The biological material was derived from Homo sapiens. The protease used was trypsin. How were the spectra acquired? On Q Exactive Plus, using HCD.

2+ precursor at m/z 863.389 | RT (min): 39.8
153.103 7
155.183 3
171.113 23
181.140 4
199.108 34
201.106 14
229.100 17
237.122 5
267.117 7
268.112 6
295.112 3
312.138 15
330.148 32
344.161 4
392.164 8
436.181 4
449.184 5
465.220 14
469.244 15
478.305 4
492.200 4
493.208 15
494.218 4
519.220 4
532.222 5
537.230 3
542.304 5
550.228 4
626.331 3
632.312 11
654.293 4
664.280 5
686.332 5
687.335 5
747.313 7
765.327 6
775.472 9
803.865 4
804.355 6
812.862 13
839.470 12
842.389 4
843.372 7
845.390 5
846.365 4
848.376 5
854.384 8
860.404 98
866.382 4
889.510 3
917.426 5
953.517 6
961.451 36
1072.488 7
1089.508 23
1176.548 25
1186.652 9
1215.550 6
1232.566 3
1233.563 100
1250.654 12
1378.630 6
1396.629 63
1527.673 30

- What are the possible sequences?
    TPMYGSQTPMYGSGSR[Label:13C(6)] [0.99]

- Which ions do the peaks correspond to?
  {"181.140": "y1 +R[Label:13C(6)]", "469.244": "y5", "632.312": "y6 +Y", "860.404": "y8 +PM", "961.451": "y9 +T", "1089.508": "y10 +Q", "1176.548": "y11 +S", "1233.563": "y12 +G", "1396.629": "y13 +Y", "1527.673": "y14 +M", "812.862": "y15(2+) +P", "199.108": "b2 +TP", "330.148": "b3 +M", "493.208": "b4 +Y", "550.228": "b5 +G", "765.327": "b7 +SQ", "866.382": "b8 +T", "842.389": "y8-18", "843.372": "y8-17", "1072.488": "y10-17", "1215.550": "y12-18", "1378.630": "y13-18", "803.865": "y15-18(2+)", "804.355": "y15-17(2+)", "312.138": "b3-18", "532.222": "b5-18", "747.313": "b7-18", "848.376": "b8-18", "171.113": "a2", "465.220": "a4", "854.384": "parent-18(2+)", "201.106": "internal-PM-28", "229.100": "internal-PM", "267.117": "internal-MY-28", "295.112": "internal-MY", "392.164": "internal-PMY", "436.181": "internal-YGSQ", "449.184": "internal-PMYG", "664.280": "internal-PMYGSQ"}